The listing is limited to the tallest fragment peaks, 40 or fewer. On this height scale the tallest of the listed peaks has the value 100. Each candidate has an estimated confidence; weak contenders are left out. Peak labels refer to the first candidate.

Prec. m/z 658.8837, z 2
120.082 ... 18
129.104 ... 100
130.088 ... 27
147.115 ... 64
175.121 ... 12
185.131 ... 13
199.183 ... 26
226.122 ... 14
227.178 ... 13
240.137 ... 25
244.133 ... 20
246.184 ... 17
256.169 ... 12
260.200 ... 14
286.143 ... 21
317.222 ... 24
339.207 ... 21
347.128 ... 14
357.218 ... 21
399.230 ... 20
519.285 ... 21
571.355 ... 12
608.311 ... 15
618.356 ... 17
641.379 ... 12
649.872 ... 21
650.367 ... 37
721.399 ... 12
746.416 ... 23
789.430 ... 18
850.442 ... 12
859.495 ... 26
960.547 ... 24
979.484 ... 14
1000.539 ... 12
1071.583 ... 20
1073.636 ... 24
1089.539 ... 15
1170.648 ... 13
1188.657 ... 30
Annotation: y(1) +K (147.115) | y(2) +V (246.184) | y(3) +A (317.222) | y(5) +SD (519.285) | y(6) +V (618.356) | y(7) +Q (746.416) | y(8) +L (859.495) | y(9) +T (960.547) | y(10) +L (1073.636) | y(11) +D (1188.657) | b(2) +KD (244.133) | b(3) +L (357.218) | b(5) +TL (571.355) | b(9) (1000.539) | b(10) +A (1071.583) | b(11) +V (1170.648) | y(1)-18 (129.104) | y(1)-17 (130.088) | b(2)-18 (226.122) | b(3)-18 (339.207) | prec-18^2 (649.872) | prec-17^2 (650.367) | int(DAV) (286.143)
Suggested sequence: KDLTLQVSDAVK
P(correct): 0.99
Modified residues: none
Calculated mass: 1315.7347 Da
Backbone bonds with an ion: 10 of 11
Protein's organism: Leuconostoc gelidum
Observed mass: 1315.753 Da

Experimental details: Sample conditions: material: bacterial cells; medium: meat simulation medium; time: exponential growth phase. The digesting enzyme was trypsin. Instrument: Q Exactive HF-X (fragmentation by HCD).